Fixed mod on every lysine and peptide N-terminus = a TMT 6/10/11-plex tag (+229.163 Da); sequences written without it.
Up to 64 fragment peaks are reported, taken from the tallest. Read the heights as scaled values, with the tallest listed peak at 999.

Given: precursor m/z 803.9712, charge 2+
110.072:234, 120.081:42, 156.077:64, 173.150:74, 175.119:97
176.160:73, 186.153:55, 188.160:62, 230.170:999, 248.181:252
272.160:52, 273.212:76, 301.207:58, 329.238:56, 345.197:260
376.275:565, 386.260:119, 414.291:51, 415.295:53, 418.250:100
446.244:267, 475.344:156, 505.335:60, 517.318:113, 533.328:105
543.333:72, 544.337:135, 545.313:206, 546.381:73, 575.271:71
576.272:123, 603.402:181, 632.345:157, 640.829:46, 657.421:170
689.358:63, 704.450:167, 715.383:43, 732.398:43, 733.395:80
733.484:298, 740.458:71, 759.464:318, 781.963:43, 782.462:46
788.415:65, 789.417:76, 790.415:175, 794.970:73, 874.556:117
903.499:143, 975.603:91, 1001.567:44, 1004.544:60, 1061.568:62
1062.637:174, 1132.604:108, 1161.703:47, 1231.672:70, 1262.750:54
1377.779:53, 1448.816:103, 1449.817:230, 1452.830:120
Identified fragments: {"y1": 376.275, "y2": 475.344, "y3": 546.381, "y4": 603.402, "y5": 704.450, "y7": 874.556, "y8": 975.603, "y9": 1062.637, "y10": 1161.703, "y11": 1262.750, "b1": 345.197, "b2": 446.244, "b3": 545.313, "b4": 632.345, "b5": 733.395, "b6": 790.415, "b7": 903.499, "b8": 1004.544, "b9": 1061.568, "b10": 1132.604, "b11": 1231.672, "b5-H2O": 715.383, "a2": 418.250, "a3": 517.318, "precursor-H2O 2+": 794.970, "int. TGL": 272.160, "intact tag": 230.170}
Top candidate: DTVSTGLTGAVK, probability 99%
Mods: only the fixed ones
Molecular formula: C64[13C]8H125N15[15N]2O23
Precursor mass error: -4.0 ppm
Taxon: Equus caballus
Observed mass: 1605.928 Da
Residues the ladder does not order: none

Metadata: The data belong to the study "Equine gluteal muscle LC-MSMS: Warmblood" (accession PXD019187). Organism of origin: Equus caballus. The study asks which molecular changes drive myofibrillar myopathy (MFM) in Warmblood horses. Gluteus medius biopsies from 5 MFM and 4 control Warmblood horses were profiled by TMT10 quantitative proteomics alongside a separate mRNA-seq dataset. The sample: strain: Warmblood; material: gluteus medius muscle; mixed groups: myofibrillar myopathy and control horses in one TMT10 set; extract: RIPA buffer protein extract, tryptic peptides. Enzyme: trypsin. Source instrument: Q Exactive HF.